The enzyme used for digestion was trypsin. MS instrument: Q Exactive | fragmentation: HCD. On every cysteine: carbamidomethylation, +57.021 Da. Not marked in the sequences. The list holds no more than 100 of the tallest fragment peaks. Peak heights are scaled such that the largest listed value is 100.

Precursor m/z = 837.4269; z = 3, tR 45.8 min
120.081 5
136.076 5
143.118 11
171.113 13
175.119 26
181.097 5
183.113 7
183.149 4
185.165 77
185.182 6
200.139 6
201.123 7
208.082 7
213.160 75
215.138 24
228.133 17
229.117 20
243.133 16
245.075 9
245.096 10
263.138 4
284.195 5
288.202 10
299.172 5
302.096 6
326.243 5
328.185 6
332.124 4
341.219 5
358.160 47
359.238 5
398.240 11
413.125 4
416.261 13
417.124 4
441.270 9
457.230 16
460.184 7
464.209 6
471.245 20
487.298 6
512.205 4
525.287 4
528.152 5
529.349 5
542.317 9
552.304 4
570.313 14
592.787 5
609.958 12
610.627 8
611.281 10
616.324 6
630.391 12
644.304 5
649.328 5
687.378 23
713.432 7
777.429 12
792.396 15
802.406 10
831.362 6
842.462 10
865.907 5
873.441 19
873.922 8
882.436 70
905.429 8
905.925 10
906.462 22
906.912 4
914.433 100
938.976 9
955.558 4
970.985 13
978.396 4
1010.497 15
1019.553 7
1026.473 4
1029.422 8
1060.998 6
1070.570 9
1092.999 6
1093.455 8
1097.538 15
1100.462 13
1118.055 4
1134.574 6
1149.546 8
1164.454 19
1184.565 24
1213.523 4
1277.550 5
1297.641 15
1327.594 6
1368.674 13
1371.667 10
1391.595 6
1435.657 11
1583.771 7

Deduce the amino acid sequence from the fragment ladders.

For precursor m/z 837.4269 and charge 3+: neutral mass 2509.259 Da.

y ladder (C-terminus first), start = water + proton (19.018):
y1 175.119: +156.101 = R
y2 288.202: +113.083 = L/I
y3 359.238: +71.036 = A
y4 487.298: +128.060 = Q
y6 687.378: +200.080 = maybe A + E; order not shown
y7 802.406: +115.028 = D
y8 873.441: +71.035 = A
y9 1010.497: +137.056 = H
y10 1097.538: +87.041 = S
y11 1184.565: +87.027 = S
y12 1297.641: +113.076 = L/I
y13 1368.674: +71.033 = A
y15 1583.771: +215.097 = maybe N + T, or Q + S; order not shown
Subtract the last y ion from the whole peptide (MH+): 926.50 = a gap that this step does not resolve

With a proton (1.007) as the starting point, the b ladder from the N-terminus reads:
b2 213.160: +212.153 = maybe L/I + V; order not shown
b3 326.243: +113.083 = L/I
b4 441.270: +115.027 = D
b5 570.313: +129.043 = E

The complement of y 1583.771 lies 357.19 from b 570.313: a gap that this step does not resolve

Together the steps give {212.153}LDE{357.19}{215.097}ALSSHAD{200.080}QALR, with each open stretch written as its mass. Read L as L or I.

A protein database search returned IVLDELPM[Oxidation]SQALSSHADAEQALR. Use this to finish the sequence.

212.153 Da is IV, whose residues add up to 212.152.
357.19 Da is LPM[Oxidation], whose residues add up to 357.172.
215.097 Da is SQ, whose residues add up to 215.091.
200.080 Da is AE, whose residues add up to 200.080.
Calculated mass 2509.248 Da; observed 2509.259 Da.

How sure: very strong, 99%
Explained peaks:
mz,ion
175.12,y1 +R
288.20,y2 +L
359.24,y3 +A
487.30,y4 +Q
687.38,y6 +AE
802.41,y7 +D
873.44,y8 +A
1010.50,y9 +H
1097.54,y10 +S
1184.57,y11 +S
592.79,y11++
1297.64,y12 +L
649.33,y12++
1368.67,y13 +A
1583.77,y15 +SQ
792.40,y15++
865.91,y16++ +M[Oxidation]
914.43,y17++ +P
970.99,y18++ +L
1093.00,y20++ +DE
1149.55,y21++ +L
213.16,b2 +IV
326.24,b3 +L
441.27,b4 +D
570.31,b5 +E
882.44,y17-CH4SO++
905.43,y17-H2O++
905.93,y17-NH3++
938.98,y18-CH4SO++
552.30,b5-H2O
185.17,a2
542.32,a5
183.11,internal LS-H2O
201.12,internal LS
215.14,internal EL-CO
229.12,internal LD
243.13,internal EL
245.08,internal DE
245.10,internal PM[Oxidation]
328.19,internal VLD
332.12,internal PM[Oxidation]S
358.16,internal LDE
457.23,internal VLDE
460.18,internal PM[Oxidation]SQ
471.25,internal LDEL
644.30,internal PM[Oxidation]SQAL